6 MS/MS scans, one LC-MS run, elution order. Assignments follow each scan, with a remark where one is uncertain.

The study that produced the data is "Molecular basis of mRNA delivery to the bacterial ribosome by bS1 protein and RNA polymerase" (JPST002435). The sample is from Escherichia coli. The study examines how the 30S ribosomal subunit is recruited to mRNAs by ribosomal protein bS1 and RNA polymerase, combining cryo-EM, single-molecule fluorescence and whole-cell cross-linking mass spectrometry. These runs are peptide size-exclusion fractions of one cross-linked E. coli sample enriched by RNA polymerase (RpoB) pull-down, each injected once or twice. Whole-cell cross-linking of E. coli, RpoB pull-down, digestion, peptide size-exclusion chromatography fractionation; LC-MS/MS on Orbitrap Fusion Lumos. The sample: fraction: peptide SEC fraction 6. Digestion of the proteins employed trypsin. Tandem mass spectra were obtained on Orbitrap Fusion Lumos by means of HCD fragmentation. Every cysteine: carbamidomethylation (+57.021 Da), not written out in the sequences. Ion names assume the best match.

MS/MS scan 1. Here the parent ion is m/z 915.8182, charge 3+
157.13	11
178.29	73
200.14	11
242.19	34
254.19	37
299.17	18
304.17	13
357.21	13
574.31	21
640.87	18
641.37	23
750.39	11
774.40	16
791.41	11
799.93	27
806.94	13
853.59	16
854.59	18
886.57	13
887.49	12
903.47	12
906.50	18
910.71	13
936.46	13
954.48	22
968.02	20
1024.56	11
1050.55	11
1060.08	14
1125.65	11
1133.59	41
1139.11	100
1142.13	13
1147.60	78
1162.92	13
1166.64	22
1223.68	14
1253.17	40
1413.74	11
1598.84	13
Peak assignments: none
Best hit: none found

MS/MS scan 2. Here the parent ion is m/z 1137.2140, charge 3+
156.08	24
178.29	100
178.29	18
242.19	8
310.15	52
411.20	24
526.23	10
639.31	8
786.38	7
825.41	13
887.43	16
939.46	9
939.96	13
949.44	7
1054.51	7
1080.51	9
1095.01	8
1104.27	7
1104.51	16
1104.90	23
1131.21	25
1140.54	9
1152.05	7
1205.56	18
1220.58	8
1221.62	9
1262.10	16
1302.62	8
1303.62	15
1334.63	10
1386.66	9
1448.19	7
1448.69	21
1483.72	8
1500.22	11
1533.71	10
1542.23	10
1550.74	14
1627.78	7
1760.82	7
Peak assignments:
m/z 156.08: y1
m/z 310.15: y3
m/z 411.20: y4
m/z 526.23: y5
m/z 639.31: y6
m/z 786.38: y7
m/z 887.43: y8
m/z 1302.62: y12
m/z 1760.82: y16
m/z 949.44: y17²⁺
m/z 1095.01: y20²⁺
m/z 1334.63: y24²⁺
m/z 1448.19: y27²⁺
m/z 1483.72: y28²⁺
m/z 1080.51: y31³⁺
m/z 1221.62: b13
m/z 825.41: b17²⁺
m/z 939.46: b19²⁺
m/z 1054.51: b21²⁺
m/z 1205.56: b24²⁺
m/z 1262.10: b25²⁺
m/z 1500.22: b29²⁺
m/z 1550.74: b30²⁺
m/z 1627.78: b32²⁺
m/z 1303.62: b26-H2O²⁺
m/z 1542.23: b30-NH3²⁺
m/z 1131.21: precursor-H2O³⁺
m/z 939.96: b19²⁺ 13C
m/z 1448.69: y27²⁺ 13C
Best hit: VASGEAGGITQHIGAYHVETENGMITFLDTPGH (prob. 99%)
Calculated monoisotopic mass: 3408.6045 Da

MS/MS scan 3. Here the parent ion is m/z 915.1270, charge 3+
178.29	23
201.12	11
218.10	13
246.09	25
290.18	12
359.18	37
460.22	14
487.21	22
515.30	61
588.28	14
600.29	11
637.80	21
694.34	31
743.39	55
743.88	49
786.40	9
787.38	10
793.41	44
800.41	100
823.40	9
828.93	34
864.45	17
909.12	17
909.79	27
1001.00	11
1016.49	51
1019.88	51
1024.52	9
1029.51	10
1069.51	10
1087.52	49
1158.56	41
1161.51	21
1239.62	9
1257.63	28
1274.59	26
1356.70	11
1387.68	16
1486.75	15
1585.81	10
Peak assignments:
m/z 290.18: y2
m/z 515.30: y4
m/z 743.39: y6
m/z 800.41: y7
m/z 1016.49: y9
m/z 1087.52: y10
m/z 1158.56: y11
m/z 1257.63: y12
m/z 1356.70: y13
m/z 246.09: b2
m/z 359.18: b3
m/z 460.22: b4
m/z 588.28: b6
m/z 787.38: b8
m/z 1161.51: b12
m/z 1274.59: b13
m/z 1387.68: b14
m/z 1486.75: b15
m/z 1585.81: b16
m/z 1069.51: y10-H2O
m/z 1239.62: y12-H2O
m/z 218.10: a2
m/z 909.12: precursor-H2O³⁺
Best hit: NMITGAAQMDGAILVVAATDGPMPQTR(+14.02) (prob. 85%)
Calculated monoisotopic mass: 2742.3503 Da

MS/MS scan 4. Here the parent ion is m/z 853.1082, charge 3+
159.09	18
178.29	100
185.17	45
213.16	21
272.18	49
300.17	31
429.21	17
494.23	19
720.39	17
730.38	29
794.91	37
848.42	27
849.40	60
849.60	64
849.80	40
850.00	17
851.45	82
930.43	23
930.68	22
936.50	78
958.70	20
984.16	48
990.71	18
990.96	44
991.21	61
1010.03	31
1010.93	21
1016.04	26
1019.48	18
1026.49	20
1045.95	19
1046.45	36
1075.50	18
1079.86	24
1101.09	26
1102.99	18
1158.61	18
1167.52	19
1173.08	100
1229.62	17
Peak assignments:
m/z 720.39: y7
m/z 1158.61: y11
m/z 730.38: y14²⁺
m/z 794.91: y15²⁺
m/z 851.45: y16²⁺
m/z 936.50: y18²⁺
m/z 1010.03: y19²⁺
m/z 1173.08: y22²⁺
m/z 1229.62: y23²⁺
m/z 213.16: b2
m/z 185.17: a2
Best hit: VIN(-17.03)DNFGIIEGLMTTVHATTATQK (prob. 20%) or VINDN(-17.03)FGIIEGLMTTVHATTATQK (prob. 20%)

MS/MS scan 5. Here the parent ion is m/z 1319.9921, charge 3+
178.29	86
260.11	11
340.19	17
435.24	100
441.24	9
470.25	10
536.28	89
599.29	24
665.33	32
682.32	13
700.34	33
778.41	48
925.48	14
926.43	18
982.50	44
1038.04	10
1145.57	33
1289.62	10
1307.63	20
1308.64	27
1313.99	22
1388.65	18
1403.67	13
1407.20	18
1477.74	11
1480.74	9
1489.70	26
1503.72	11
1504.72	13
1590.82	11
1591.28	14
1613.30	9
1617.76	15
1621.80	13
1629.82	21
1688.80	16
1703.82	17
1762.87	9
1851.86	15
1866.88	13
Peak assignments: none
Best hit: not identified

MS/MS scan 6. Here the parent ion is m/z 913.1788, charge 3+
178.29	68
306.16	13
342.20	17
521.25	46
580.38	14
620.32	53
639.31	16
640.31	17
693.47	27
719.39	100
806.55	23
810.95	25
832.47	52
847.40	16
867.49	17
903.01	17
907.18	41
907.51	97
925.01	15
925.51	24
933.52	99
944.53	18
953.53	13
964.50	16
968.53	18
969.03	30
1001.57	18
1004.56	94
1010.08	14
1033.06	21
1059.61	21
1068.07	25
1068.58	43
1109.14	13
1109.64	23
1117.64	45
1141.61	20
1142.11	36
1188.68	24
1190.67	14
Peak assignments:
m/z 306.16: y2
m/z 521.25: y4
m/z 620.32: y5
m/z 719.39: y6
m/z 832.47: y7
m/z 933.52: y8
m/z 1004.56: y9
m/z 1117.64: y10
m/z 1188.68: y11
m/z 580.38: b6
m/z 693.47: b7
m/z 806.55: b8
m/z 810.95: b16²⁺
m/z 867.49: b17²⁺
m/z 903.01: b18²⁺
m/z 953.53: b19²⁺
m/z 1010.08: b20²⁺
m/z 1059.61: b21²⁺
m/z 1109.14: b22²⁺
m/z 944.53: b19-H2O²⁺
m/z 1001.57: b20-NH3²⁺
m/z 907.18: precursor-H2O³⁺
m/z 907.51: precursor-NH3³⁺
m/z 1109.64: b22²⁺ 13C
Best hit: AGKPLLIIAEDVEGE(+14.02)ALATLVVNTMR (prob. 10%) or AGKPLLIIAE(+14.02)DVEGEALATLVVNTMR (prob. 10%) or AGKPLLIIAEDVE(+14.02)GEALATLVVNTMR (prob. 10%)